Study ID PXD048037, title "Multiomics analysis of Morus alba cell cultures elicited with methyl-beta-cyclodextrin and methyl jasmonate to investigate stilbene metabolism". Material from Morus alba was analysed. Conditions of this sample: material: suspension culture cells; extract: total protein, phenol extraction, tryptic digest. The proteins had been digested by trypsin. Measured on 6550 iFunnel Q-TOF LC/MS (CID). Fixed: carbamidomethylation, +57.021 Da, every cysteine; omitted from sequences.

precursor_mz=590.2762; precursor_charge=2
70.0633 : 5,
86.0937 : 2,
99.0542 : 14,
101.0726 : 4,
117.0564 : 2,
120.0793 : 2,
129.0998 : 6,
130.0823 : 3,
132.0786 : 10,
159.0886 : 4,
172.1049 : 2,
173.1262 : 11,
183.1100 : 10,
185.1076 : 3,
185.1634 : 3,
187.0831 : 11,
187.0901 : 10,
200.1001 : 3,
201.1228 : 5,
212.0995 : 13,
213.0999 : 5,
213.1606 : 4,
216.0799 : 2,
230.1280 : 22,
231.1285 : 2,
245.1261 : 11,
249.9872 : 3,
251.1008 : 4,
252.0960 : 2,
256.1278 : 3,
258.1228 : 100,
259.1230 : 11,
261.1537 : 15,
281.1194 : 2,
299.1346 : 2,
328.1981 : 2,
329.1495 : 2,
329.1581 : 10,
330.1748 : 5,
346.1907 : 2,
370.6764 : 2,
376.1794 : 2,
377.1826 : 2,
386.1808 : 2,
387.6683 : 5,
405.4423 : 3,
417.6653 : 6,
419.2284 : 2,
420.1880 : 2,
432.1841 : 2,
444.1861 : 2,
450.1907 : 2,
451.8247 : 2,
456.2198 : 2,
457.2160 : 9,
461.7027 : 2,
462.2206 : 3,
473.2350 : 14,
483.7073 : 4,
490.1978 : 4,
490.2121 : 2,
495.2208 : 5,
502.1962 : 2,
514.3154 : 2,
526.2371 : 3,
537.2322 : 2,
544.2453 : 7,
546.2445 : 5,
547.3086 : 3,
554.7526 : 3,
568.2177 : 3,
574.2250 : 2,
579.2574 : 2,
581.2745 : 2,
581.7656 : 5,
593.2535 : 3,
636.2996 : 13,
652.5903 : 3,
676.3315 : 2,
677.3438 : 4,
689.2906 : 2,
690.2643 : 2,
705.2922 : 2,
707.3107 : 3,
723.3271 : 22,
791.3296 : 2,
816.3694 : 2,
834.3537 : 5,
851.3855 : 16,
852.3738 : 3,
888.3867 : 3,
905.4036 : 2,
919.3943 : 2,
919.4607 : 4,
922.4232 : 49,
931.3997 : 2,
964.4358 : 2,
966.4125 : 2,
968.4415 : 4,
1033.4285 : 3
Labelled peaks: 70.0633 (imm(P)), 129.0998 (y1-H2O), 159.0886 (imm(W)), 200.1001 (AQ internal), 230.1280 (a2), 251.1008 (SY internal), 258.1228 (b2), 261.1537 (y2), 329.1581 (b3), 376.1794 (y3), 386.1808 (WAQ internal), 457.2160 (b4), 473.2350 (y4), 526.2371 (b5-H2O), 544.2453 (b5), 546.2445 (y9-NH3++), 554.7526 (y9++), 581.2745 (precursor-H2O++), 581.7656 (precursor-NH3++), 636.2996 (y5), 689.2906 (b6-H2O), 707.3107 (b6), 723.3271 (y6), 834.3537 (y7-NH3), 851.3855 (y7), 905.4036 (y8-NH3), 919.3943 (b8), 922.4232 (y8), 1033.4285 (b9)
Peptide call: AWAQSYPDNK
Chance of being right: 0.99
PTMs: none
Chemical formula: C53H74N14O17
Calculated mass: 1178.5356 Da
Error: +1.9 ppm
Intensity explained: 55%
Cleavages seen: 9 of 9
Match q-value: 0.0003
Precursor neutral mass: 1178.538 Da
Order not fixed by the main ion series: none